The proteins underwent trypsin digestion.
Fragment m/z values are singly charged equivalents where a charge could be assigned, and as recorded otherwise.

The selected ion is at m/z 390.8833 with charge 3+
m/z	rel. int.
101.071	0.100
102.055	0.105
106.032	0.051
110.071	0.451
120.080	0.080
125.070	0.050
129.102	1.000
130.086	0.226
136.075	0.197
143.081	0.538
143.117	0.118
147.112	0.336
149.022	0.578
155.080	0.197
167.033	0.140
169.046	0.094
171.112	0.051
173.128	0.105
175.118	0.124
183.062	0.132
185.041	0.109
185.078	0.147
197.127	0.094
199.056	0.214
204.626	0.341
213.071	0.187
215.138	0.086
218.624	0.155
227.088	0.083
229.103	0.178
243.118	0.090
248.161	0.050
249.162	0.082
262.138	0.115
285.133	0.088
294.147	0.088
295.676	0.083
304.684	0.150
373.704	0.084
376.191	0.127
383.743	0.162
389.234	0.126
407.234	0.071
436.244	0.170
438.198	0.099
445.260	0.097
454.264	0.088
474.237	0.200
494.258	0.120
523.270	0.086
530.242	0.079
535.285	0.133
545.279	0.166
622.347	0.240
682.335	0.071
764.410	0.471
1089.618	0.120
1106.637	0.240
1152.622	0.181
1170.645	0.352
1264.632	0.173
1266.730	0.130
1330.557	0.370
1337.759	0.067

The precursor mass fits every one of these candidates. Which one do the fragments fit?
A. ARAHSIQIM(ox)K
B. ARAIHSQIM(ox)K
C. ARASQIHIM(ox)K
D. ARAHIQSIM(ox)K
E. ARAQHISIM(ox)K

A

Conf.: 0.90
Explained peaks:
mz,ion
101.071,imm(Q)
110.071,imm(H)
129.102,y1-H2O
130.086,y1-NH3
147.112,y1
218.624,b4++
262.138,b5++
294.147,y2
373.704,b7-H2O++
407.234,y3
436.244,b4
523.270,b5
535.285,y4
764.410,b7